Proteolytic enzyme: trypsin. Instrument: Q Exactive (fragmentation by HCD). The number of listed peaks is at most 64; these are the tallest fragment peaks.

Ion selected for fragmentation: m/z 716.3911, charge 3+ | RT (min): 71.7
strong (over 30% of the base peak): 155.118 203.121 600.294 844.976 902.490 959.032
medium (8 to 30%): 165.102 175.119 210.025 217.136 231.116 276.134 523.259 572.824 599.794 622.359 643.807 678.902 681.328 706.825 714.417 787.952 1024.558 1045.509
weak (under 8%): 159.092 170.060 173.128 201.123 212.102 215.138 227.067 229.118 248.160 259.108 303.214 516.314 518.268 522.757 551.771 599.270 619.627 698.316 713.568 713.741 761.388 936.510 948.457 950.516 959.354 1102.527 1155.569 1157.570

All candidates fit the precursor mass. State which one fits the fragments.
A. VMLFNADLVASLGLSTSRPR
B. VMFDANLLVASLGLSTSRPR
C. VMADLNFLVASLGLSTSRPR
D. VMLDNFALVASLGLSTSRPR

Candidate D, VMLDNFALVASLGLSTSRPR.

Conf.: 0.99
Explained peaks:
175.119 y1
572.824 y11²⁺
622.359 y12²⁺
678.902 y13²⁺
714.417 y14²⁺
787.952 y15²⁺
844.976 y16²⁺
902.490 y17²⁺
959.032 y18²⁺
1024.558 y19²⁺
231.116 b2
950.516 y18-NH3²⁺
203.121 a2
173.128 int. SL-CO
201.123 int. SL
229.118 int. LD